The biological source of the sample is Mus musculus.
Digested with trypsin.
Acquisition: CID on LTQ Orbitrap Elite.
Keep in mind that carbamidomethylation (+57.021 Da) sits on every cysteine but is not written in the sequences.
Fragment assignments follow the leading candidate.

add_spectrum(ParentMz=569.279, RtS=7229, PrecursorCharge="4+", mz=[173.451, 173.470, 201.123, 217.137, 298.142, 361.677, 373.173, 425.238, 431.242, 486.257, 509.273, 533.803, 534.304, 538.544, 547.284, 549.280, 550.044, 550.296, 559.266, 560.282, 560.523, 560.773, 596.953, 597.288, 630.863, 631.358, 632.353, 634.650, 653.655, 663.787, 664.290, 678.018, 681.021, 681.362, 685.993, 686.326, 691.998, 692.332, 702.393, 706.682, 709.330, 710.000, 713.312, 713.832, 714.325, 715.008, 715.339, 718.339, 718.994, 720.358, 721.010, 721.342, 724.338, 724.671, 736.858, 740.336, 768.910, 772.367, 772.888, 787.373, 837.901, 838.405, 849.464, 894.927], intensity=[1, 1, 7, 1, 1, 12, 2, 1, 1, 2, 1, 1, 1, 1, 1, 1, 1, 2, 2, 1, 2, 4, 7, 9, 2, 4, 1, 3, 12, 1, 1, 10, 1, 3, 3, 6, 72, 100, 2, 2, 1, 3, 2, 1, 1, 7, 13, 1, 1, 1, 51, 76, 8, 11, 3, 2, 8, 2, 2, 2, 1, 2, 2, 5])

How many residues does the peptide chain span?
Length: 20 residues.

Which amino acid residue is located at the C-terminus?
Lysine [K].

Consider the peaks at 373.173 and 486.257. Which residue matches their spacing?
The difference is 113.084, which corresponds to leucine or isoleucine (L/I), residue mass 113.084.

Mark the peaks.
431.24 [y3+] | 631.36 [y5+] | 702.39 [y6+] | 849.46 [y7+] | 425.24 [y7++] | 837.90 [y14++] | 894.93 [y15++] | 596.95 [y15+++] | 634.65 [y16+++] | 653.66 [y17+++] | 692.00 [y18+++] | 721.01 [y19+++] | 201.12 [b2+] | 373.17 [b4+] | 486.26 [b5+] | 663.79 [b12++] | 713.31 [b13++] | 710.00 [b19+++] | 298.14 [b3-H2O+] | 714.33 [b7-NH3+] | 597.29 [y15+++ isotope] | 664.29 [b12++ isotope] | 692.33 [y18+++ isotope] | 721.34 [y19+++ isotope] | 838.41 [y14++ isotope]

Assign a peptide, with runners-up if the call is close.
ISDGINMNSHQEVFASLFHK, 0.99

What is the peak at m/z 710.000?
The ion b19+++ gives the peak at m/z 710.000; it corresponds to the first 19 residues (ISDGINMNSHQEVFASLFH), charge 3+.

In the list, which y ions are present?
y3, y5, y6, y7, y14, y15, y16, y17, y18 and y19.